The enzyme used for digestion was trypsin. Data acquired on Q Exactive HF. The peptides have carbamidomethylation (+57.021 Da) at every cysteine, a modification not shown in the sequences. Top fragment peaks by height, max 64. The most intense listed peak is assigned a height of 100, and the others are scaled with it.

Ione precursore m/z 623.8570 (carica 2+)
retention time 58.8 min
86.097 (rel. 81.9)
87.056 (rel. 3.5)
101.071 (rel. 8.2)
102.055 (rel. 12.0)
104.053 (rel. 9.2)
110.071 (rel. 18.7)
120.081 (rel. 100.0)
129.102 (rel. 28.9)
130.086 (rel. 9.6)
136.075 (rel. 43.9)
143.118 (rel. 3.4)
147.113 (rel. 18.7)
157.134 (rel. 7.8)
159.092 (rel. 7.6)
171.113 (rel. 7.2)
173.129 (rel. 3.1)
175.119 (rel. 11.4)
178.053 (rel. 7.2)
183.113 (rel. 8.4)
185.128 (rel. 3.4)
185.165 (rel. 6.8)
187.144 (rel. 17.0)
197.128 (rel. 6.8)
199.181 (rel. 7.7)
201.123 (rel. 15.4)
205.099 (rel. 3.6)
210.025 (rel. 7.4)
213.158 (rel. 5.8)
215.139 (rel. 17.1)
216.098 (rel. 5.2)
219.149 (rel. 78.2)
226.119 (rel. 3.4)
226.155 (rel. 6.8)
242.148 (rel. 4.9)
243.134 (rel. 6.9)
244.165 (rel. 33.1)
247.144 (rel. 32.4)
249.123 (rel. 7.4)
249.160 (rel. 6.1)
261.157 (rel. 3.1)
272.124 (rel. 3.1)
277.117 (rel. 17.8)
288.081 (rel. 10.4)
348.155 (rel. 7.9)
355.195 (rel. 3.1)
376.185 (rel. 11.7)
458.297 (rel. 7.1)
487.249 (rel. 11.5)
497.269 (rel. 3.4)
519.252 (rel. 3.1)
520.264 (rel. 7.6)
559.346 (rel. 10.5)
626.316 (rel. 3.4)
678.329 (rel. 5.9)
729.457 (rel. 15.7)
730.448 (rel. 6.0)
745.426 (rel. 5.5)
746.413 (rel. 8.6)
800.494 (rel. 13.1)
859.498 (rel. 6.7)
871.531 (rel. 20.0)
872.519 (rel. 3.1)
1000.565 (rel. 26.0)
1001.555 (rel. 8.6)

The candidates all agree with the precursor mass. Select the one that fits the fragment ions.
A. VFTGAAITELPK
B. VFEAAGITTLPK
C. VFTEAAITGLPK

Answer B: VFEAAGITTLPK.

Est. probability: 99%
Labelled peaks: 120.081 imm. F | 86.097 imm. L/I | 219.149 a2 | 244.165 y2 | 247.144 b2 | 129.102 y1-H2O | 1000.565 y10 | 871.531 y9 | 147.113 y1 | 277.117 internal FE | 215.139 internal IT | 187.144 internal IT-CO | 729.457 y7 | 800.494 y8 | 102.055 imm. E | 376.185 b3 | 559.346 y5 | 130.086 y1-NH3 | 348.155 internal FEA | 249.123 internal FE-CO | 171.113 internal GI | 458.297 y4 | 226.155 y2-H2O | 197.128 internal IT-H2O | 242.148 internal AGI | 143.118 internal GI-CO | 272.124 internal EAA